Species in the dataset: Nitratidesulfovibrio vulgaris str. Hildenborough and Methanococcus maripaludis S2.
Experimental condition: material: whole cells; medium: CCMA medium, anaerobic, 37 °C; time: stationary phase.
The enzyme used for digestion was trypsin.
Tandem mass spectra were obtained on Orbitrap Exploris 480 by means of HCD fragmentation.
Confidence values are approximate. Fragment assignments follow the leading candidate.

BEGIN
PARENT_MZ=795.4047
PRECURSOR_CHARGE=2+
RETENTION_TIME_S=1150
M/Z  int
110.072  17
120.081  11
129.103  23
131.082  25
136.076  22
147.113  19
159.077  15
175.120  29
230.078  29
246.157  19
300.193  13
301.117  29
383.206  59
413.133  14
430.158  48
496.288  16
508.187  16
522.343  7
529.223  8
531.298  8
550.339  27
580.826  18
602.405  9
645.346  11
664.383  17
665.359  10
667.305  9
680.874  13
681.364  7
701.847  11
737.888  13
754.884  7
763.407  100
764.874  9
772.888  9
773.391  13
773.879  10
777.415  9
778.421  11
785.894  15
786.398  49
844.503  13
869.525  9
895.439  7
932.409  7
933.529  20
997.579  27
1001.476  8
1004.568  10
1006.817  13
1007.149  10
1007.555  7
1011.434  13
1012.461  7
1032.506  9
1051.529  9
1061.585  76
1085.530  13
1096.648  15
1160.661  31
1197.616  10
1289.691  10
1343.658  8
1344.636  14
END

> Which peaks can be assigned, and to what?
147.113 y1 | 763.407 y6 | 933.529 y8 | 1004.568 y9 | 1061.585 y10 | 531.298 y10++ | 1160.661 y11 | 580.826 y11++ | 1289.691 y12 | 645.346 y12++ | 680.874 y13++ | 737.888 y14++ | 230.078 b2 | 301.117 b3 | 430.158 b4 | 529.223 b5 | 1344.636 b13 | 129.103 y1-H2O | 869.525 y8-CH4SO | 997.579 y10-CH4SO | 1096.648 y11-CH4SO | 413.133 b4-NH3 | 786.398 precursor-H2O++

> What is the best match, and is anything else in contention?
1. DNAEVGAGIVRDM[Oxidation]VK 99%

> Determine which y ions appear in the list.
y1, y6, y8, y9, y10, y11, y12, y13 and y14.

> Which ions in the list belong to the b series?
b2, b3, b4, b5 and b13.